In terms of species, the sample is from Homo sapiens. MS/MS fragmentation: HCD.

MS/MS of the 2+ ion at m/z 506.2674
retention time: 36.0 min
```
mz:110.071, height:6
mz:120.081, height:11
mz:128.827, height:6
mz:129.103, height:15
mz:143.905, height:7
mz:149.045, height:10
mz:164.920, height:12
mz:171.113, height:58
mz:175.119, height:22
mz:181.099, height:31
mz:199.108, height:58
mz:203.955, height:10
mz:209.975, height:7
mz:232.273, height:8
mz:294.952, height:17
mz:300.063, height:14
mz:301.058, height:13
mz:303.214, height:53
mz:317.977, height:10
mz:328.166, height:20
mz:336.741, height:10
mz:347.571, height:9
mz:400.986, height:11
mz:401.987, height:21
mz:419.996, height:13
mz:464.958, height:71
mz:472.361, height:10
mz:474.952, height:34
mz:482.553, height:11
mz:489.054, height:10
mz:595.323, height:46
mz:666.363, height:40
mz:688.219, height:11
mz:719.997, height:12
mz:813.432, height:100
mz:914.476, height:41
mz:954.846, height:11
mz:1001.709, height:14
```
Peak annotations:
175.119 y1 +R
303.214 y2 +K
595.323 y4 +YE
666.363 y5 +A
813.432 y6 +F
914.476 y7 +T
199.108 b2 +PT
181.099 b2-H2O
328.166 b3-H2O
171.113 a2
120.081 immonium F
First choice: PTFAYEKR
Chance of being right: 0.99
Chemical formula: C47H70N12O13
Calculated mass: 1010.5185 Da
Precursor error: +1.7 ppm
Intensity explained: 56%
Cleavages seen: 6 of 7
Species: Homo sapiens
Precursor neutral mass: 1010.520 Da